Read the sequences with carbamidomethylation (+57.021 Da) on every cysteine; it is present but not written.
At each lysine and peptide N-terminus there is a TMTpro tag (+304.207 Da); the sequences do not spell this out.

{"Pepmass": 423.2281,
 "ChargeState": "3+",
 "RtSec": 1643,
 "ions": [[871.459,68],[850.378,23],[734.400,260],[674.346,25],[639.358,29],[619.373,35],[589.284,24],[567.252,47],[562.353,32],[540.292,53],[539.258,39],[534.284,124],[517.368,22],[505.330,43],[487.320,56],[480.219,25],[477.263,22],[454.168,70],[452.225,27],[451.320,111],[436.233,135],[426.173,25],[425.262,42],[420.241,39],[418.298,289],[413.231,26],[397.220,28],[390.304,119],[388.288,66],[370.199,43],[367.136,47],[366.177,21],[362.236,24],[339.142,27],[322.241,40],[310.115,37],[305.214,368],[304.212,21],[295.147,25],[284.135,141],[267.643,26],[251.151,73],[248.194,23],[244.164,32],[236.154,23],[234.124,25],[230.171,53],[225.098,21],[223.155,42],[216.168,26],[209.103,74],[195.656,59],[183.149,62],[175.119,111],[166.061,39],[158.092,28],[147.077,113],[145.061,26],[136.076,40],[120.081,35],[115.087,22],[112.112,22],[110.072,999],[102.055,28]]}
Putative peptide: LSGGDHIHAG (99%)
PTMs: only the fixed ones
Precursor error: -1.3 ppm
Intensity explained: 68%
Backbone bonds with an ion: 8 of 9
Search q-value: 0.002
Source protein: Ribulose bisphosphate carboxylase large chain (rbcL, O03042)
Stretches of unproven order: A9-G10
Peak identities:
y2+ 147.077
y3+ 284.135
y4+ 397.220
y5+ 534.284
y5++ 267.643
y9+ 850.378
b1+ 418.298
b2+ 505.330
b3+ 562.353
b4+ 619.373
b5+ 734.400
b6+ 871.459
b6++ 436.233
b2-H2O+ 487.320
a1+ 390.304
SG internal 145.061
HA internal 209.103
HI-CO internal 223.155
HI internal 251.151
GDH internal 310.115
DHI internal 366.177
GGDH internal 367.136
H immonium 110.072
tag ion 305.214

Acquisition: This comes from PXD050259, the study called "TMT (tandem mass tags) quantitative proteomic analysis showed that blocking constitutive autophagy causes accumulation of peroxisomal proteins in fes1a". Sample species: Arabidopsis thaliana. Conditions of this sample: material: seedlings; medium: MS solid medium. The peptides result from digestion with trypsin. Note that the data were acquired on Q Exactive HF with HCD fragmentation.